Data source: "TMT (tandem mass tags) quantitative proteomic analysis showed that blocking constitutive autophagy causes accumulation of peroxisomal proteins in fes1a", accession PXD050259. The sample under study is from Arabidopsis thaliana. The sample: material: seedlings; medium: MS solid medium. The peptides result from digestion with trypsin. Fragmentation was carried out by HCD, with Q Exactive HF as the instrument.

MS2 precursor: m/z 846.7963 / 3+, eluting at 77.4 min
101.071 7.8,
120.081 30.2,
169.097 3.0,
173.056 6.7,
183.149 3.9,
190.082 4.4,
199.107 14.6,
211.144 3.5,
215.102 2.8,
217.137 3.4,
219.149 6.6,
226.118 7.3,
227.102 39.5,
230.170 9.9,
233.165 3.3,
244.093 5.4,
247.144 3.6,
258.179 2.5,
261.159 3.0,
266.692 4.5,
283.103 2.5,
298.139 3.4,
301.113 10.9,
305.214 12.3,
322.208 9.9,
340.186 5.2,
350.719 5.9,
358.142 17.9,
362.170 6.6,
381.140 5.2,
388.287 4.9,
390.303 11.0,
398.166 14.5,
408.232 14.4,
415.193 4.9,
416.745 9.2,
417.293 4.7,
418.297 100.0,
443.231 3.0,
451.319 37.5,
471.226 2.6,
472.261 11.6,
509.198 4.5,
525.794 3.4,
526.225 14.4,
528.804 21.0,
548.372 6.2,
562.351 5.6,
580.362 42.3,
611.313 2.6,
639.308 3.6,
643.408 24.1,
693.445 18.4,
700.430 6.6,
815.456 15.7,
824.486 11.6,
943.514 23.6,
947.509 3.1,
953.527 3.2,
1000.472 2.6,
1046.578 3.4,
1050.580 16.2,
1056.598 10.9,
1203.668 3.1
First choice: [TMTpro]-LPQGDQLFVDAPEMIEK[TMTpro]
Reliability: 0.99
Competing matches: none
Mods: a TMTpro tag on the N-terminus and a TMTpro tag on K17
Calculated monoisotopic mass: 2537.3697 Da
Error: -1.0 ppm
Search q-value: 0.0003
Observed mass: 2537.367 Da
Explained peaks: 451.319 y(1) | 580.362 y(2) | 693.445 y(3) | 824.486 y(4) | 953.527 y(5) | 1050.580 y(6) | 525.794 y(6)²⁺ | 418.297 b(1) | 643.408 b(3) | 700.430 b(4) | 815.456 b(5) | 943.514 b(6) | 1056.598 b(7) | 1203.668 b(8) | 562.351 y(2)-H2O | 390.303 a(1) | 169.097 internal-AP | 173.056 internal-GD | 199.107 internal-PE-CO | 215.102 internal-VD | 219.149 internal-FV-CO | 226.118 internal-PQ | 227.102 internal-PE | 233.165 internal-LF-CO | 244.093 internal-DQ | 247.144 internal-FV | 261.159 internal-LF | 298.139 internal-APE | 301.113 internal-QGD | 358.142 internal-PEM | 362.170 internal-FVD | 398.166 internal-PQGD | 471.226 internal-PEMI | 526.225 internal-PQGDQ | 639.308 internal-PQGDQL | 101.071 Imm-Q | 120.081 Imm-F | 305.214 cleaved tag